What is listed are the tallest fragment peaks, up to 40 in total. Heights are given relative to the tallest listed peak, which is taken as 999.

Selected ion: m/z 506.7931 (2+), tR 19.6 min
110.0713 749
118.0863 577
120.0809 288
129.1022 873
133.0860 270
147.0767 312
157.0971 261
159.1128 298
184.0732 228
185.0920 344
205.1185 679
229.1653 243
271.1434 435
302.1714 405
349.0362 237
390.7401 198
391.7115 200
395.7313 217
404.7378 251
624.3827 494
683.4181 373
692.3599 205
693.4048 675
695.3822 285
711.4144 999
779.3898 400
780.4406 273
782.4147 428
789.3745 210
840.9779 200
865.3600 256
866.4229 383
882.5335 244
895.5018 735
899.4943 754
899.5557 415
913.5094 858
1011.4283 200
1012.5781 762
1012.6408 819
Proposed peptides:
* LPRKESPSV [99%]
Molecular formula: C44H77N13O14; Protein match: Tumor necrosis factor ligand superfamily member 13B (TNFSF13B, Q9Y275); Position in protein: 31-39; Species: Homo sapiens; Neutral mass: 1011.572 Da; Residues whose order the peaks leave open: P2-E5
Ions assigned:
mz,ion
118.0863,y1
205.1185,y2
302.1714,y3
395.7313,b7-H2O²⁺
404.7378,b7²⁺
624.3827,b5
683.4181,a6
693.4048,b6-H2O
695.3822,internal-PRKESP
711.4144,b6
895.5018,b8
899.4943,y8
1012.5781,precursor

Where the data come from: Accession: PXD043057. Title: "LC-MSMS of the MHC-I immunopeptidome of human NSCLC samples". Sampled organism(s): Homo sapiens. Experimental condition: material: lung tumor tissue; clinical group: non-small cell lung carcinoma; extract: MHC class I immunoprecipitation (W6/32), eluted peptides. The peptides went into the measurement without being digested by a protease. Instrument for these spectra: orbitrap.